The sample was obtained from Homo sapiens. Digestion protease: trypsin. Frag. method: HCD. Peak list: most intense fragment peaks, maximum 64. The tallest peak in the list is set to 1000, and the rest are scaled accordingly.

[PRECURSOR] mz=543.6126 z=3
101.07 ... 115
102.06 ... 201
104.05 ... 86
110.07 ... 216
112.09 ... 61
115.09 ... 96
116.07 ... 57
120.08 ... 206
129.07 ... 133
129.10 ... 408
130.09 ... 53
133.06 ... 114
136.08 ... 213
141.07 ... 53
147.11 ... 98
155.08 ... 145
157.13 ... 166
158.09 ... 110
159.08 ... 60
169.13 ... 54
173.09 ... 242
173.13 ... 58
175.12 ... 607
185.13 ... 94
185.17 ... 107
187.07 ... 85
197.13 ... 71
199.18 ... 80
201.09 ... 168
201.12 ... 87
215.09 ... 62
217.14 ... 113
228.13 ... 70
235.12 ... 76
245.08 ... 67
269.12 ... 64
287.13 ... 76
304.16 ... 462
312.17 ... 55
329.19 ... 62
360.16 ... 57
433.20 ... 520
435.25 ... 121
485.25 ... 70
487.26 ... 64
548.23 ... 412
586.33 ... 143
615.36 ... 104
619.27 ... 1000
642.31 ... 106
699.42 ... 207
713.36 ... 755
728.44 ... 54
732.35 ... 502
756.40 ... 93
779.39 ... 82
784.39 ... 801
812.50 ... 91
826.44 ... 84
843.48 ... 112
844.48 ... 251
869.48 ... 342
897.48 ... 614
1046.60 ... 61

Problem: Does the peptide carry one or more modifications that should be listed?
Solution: No, nothing to report.

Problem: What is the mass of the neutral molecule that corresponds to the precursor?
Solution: Taking the proton mass 1.00728 off the m/z and then multiplying by 3 gives 1627.816 Da.

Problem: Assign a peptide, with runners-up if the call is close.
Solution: AGAERLDALLADEER, 99%

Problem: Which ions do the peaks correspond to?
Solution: y5+ 619.27; b8+ 784.39; b7+ 713.36; b9+ 897.48; y1+ 175.12; y3+ 433.20; y6+ 732.35; y2+ 304.16; y4+ 548.23; a9+ 869.48; int(AE-CO) 173.09; imm. E 102.06; int(AE) 201.09; int(AL-CO) 157.13; b2+ 129.07; a2+ 101.07; y1-NH3+ 158.09; int(AL) 185.13; a8+ 756.40; int(DA) 187.07; y14++ 779.39; y2-NH3+ 287.13; b5+ 485.25; int(DE) 245.08; imm. R-NH3 112.09; int(DA-CO) 159.08